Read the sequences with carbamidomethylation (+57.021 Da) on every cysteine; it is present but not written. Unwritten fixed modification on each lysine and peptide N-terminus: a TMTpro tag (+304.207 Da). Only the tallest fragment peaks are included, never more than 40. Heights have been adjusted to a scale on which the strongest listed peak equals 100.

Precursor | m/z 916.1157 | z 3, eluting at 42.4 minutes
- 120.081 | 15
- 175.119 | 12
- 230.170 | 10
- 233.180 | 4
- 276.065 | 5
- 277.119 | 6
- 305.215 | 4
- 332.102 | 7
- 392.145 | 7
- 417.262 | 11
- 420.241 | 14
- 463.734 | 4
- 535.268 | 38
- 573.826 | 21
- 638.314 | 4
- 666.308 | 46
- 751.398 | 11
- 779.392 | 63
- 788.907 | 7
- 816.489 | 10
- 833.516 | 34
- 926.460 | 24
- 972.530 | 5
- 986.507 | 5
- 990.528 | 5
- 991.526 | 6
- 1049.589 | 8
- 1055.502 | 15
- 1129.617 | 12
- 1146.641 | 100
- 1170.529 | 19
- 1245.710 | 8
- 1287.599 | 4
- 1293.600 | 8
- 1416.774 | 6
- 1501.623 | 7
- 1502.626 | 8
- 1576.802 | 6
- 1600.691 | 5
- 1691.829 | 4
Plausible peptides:
1. DDMIFEDCGNVPSEPKER (very high)
Calculated monoisotopic mass: 2745.3235 Da
Mass error: +0.6 ppm
Matched intensity: 92%
Bonds covered: 13 of 17
Organism: Mus musculus
Neutral mass: 2745.325 Da
Peaks accounted for: 1146.641 y7 | 779.392 b4 | 666.308 b3 | 535.268 b2 | 833.516 y4 | 926.460 b5 | 573.826 y7^2 | 1170.529 b7 | 120.081 immonium F | 1055.502 b6 | 420.241 b1 | 175.119 y1 | 1129.617 y7-NH3 | 417.262 y4^2 | 751.398 a4 | 816.489 y4-NH3 | 1245.710 y8 | 1502.626 b10 iso1 | 1049.589 y6 | 788.907 y11^2 | 1501.623 b10 | 332.102 int CGN | 392.145 int FED | 277.119 int FE | 1576.802 y11 | 1416.774 y10 | 972.530 int PSEPKE | 1600.691 b11 | 276.065 int DC | 1691.829 y12 | 638.314 a3 | 305.215 whole tag

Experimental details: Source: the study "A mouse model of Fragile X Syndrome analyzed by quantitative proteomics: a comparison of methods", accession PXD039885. The sample was sourced from Mus musculus. The protease here was trypsin. Acquisition details: instrument Orbitrap Eclipse, fragmentation HCD.